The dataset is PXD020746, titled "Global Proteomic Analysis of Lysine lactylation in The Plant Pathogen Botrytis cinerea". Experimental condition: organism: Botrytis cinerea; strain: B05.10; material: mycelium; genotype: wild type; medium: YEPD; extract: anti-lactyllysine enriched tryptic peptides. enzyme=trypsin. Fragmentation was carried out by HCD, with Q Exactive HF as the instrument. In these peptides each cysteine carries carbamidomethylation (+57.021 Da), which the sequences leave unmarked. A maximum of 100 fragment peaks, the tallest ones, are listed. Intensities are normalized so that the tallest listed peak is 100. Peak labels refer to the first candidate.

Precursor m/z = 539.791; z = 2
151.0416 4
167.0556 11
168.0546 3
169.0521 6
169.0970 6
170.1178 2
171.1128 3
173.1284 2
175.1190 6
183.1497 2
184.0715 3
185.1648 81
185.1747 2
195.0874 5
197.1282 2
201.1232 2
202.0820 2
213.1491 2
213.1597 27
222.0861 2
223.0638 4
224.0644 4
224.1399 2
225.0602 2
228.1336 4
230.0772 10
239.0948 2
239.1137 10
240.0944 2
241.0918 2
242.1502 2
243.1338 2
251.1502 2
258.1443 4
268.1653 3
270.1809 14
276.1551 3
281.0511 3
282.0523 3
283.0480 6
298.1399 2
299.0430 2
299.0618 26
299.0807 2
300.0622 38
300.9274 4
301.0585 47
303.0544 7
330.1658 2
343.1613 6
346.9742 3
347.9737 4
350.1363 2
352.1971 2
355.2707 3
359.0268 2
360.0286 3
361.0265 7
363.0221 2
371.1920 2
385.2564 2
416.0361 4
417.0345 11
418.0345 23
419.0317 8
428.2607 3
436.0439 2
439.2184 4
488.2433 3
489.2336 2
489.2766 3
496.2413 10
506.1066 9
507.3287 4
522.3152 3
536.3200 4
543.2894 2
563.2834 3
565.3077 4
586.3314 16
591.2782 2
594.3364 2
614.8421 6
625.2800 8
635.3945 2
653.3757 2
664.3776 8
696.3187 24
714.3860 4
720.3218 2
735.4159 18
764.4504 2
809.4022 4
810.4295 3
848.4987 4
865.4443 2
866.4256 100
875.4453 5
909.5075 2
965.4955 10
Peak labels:
185.1648 a2
213.1597 b2
242.1502 internal GLA
258.1443 y2-H2O
270.1809 b3
276.1551 y2
350.1363 internal EGY
371.1920 internal GLAE
439.2184 y3
496.2413 y4
625.2800 y5
696.3187 y6
809.4022 y7
866.4256 y8
965.4955 y9
Matches:
1. LVGLAEGYEK, probability 99%
Modified residues: none; Elemental formula: C49H79N11O16; Monoisotopic mass: 1077.5706 Da; Cleavages seen: 8 of 9